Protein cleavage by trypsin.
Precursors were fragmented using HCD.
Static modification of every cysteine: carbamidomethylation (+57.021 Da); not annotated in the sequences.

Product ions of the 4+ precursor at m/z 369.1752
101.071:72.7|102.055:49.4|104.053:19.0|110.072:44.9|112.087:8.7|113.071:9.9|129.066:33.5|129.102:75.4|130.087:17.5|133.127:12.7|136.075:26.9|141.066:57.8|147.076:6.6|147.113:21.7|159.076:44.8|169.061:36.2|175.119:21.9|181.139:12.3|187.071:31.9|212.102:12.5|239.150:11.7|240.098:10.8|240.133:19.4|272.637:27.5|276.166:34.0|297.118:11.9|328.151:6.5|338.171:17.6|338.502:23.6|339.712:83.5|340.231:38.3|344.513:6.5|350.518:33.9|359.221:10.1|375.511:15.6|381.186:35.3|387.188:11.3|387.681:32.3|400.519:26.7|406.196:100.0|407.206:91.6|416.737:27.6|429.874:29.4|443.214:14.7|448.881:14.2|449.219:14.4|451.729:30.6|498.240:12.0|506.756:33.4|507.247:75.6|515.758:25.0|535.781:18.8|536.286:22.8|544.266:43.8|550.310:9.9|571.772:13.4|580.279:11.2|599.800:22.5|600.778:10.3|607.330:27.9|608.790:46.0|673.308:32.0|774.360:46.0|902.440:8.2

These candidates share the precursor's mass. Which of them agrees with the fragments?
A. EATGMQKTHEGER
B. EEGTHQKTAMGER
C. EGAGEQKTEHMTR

C

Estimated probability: 99%
Peaks accounted for:
imm(Q): 101.071
a1: 102.055
imm(M): 104.053
imm(H): 110.072
imm(R-NH3): 112.087
internal GA: 129.066
a2: 159.076
b2-H2O: 169.061
y1: 175.119
b2: 187.071
b3-H2O: 240.098
y4++: 272.637
y2: 276.166
b4-H2O: 297.118
y5-H2O++: 328.151
y9+++: 387.188
y6++: 387.681
y10+++: 406.196
y3: 407.206
y11+++: 429.874
y7-NH3++: 443.214
y12+++: 448.881
y12+++ isotope: 449.219
y7++: 451.729
y8-H2O++: 506.756
y8-NH3++: 507.247
y8++: 515.758
y4: 544.266
y9++: 580.279
y10++: 608.790
y5: 673.308
y6: 774.360